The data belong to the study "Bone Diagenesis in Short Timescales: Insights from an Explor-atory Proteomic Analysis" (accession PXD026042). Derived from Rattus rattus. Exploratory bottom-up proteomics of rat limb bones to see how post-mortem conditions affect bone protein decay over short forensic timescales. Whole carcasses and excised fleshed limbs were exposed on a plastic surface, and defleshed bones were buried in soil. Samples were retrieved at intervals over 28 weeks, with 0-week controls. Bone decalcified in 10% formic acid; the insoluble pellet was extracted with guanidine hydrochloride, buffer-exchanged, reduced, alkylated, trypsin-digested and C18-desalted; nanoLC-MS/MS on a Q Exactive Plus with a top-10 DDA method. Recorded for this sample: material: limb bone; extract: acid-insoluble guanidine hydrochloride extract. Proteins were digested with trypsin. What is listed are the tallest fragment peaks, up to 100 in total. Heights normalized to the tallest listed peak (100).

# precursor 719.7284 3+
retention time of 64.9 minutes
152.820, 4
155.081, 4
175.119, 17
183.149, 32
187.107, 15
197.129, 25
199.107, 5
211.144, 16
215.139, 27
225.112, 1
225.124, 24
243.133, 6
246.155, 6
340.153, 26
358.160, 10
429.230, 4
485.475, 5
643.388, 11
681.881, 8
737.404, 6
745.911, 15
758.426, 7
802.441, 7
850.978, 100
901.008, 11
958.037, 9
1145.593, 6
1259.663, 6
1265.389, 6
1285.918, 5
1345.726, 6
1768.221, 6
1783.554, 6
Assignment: ELDVPIQSIFTRDLANVAR
How sure: confident
Mods: none; Chemical formula: C95H157N27O30; Intensity explained: 82%; Bonds covered: 10 of 18; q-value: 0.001; Termini: one end was not made by the enzyme; Order not fixed by the main ion series: E1-L2, S8-R12, L14-V17
Explained peaks:
y15++: 850.98
PI-CO internal: 183.15
a2: 215.14
b3-H2O: 340.15
VP internal: 197.13
b2-H2O: 225.12
y1: 175.12
PI internal: 211.14
y13++: 745.91
y6: 643.39
b3: 358.16
y17++: 958.04
y12++: 681.88
y7: 758.43
y14++: 802.44
y12-NH3: 1345.73
y13-NH3++: 737.40
y10-NH3: 1145.59
b2: 243.13
y2: 246.16